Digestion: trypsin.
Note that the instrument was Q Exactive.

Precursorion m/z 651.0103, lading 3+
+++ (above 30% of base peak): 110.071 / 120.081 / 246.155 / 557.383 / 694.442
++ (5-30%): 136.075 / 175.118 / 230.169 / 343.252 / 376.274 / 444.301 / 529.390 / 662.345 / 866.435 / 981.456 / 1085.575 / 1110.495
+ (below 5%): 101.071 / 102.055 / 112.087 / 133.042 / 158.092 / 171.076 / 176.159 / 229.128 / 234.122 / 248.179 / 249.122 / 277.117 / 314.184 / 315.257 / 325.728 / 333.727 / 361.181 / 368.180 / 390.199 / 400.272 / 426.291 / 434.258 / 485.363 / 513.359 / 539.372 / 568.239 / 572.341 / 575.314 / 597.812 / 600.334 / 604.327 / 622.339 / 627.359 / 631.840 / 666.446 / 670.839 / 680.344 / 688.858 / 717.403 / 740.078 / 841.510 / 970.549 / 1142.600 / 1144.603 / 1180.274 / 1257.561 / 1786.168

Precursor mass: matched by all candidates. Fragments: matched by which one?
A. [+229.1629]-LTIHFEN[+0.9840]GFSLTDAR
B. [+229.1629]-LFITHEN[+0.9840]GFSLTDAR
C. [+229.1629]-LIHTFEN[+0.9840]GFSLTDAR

Chosen: A ([+229.1629]-LTIHFEN[+0.9840]GFSLTDAR). Ion types: b and y; matched: 18 for A, 14 for B and 16 for C.

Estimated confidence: secure, 99%
Identified fragments: 110.071: imm H, 246.155: y2, 120.081: imm F, 557.383: b3, 694.442: b4, 444.301: b2, 230.169: tag ion, 175.118: y1, 866.435: y8, 662.345: y6, 529.390: a3, 981.456: y9, 1110.495: y10, 343.252: b1, 1085.575: b7, 841.510: b5, 539.372: b3-H2O, 249.122: int(FE-CO), 277.117: int(FE), 666.446: a4, 158.092: y1-NH3, 229.128: y2-NH3, 102.055: imm E, 1142.600: b8, 1257.561: y11, 575.314: y5, 361.181: y3, 970.549: b6, 112.087: imm R-NH3, 426.291: b2-H2O, 315.257: a1, 680.344: b10-NH3++, 688.858: b10++